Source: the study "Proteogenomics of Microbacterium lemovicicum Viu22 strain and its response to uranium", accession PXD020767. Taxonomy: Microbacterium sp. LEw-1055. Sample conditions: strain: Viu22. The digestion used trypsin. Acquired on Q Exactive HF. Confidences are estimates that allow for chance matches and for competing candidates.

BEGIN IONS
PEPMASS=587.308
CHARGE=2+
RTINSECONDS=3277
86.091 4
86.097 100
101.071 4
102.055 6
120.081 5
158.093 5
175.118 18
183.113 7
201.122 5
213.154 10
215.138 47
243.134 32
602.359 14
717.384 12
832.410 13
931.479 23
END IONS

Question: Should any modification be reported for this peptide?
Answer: No, there is none to report.

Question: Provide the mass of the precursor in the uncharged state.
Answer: Taking the proton mass 1.00728 off the m/z and then multiplying by 2 gives 1172.601 Da.

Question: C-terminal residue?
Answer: It is arginine (R).

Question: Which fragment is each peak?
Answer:
- 86.097: L/I immonium
- 215.138: a2
- 243.134: b2
- 931.479: y8
- 175.118: y1
- 602.359: y5
- 832.410: y7
- 717.384: y6
- 102.055: E immonium
- 158.093: y1-NH3
- 101.071: Q immonium

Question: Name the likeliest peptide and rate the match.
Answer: IEVDDSVQLR
Estimated confidence: 99%
Other possibilities: -